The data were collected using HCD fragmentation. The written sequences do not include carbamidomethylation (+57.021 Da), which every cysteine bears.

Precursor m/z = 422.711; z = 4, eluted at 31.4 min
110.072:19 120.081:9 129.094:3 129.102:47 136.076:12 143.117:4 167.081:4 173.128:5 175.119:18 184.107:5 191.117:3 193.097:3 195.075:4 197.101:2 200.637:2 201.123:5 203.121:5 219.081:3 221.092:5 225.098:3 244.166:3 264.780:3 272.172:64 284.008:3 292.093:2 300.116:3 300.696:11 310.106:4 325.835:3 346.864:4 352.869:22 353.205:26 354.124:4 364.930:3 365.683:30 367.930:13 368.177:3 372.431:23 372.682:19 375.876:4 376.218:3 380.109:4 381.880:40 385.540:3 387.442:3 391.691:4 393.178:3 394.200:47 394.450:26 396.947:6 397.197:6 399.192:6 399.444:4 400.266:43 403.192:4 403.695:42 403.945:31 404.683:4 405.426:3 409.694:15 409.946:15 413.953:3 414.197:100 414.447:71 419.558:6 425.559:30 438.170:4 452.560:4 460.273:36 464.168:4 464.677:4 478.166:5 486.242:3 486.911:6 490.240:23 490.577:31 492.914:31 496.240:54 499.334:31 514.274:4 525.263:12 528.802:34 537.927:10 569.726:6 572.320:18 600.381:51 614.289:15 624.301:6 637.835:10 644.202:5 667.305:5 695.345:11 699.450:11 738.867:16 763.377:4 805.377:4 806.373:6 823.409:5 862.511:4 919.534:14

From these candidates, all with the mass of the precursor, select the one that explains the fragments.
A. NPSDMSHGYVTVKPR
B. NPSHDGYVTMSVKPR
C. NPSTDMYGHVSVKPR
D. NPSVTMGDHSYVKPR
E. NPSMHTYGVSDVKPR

Final answer: A, NPSDMSHGYVTVKPR. Count of matched b and y ions: 21 for A, 9 for B, 9 for C, 10 for D and 9 for E.

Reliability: very high, 99%
Ions assigned:
272.172 y2+
600.381 y5+
394.200 y14++++
400.266 y3+
381.880 y10+++
460.273 y8++
528.802 y9++
499.334 y4+
492.914 y13+++
425.559 y11+++
353.205 y9+++ M+1
394.450 y14++++ M+1
352.869 y9+++
110.072 imm(H)
572.320 y10++
175.119 y1+
738.867 y13++
919.534 y8+
525.263 y14+++
136.076 imm(Y)
699.450 y6+
300.696 y5++
695.345 y12++
637.835 y11++
184.107 a2+
862.511 y7+
195.075 b2-NH3+
300.116 internal PSD
200.637 y3++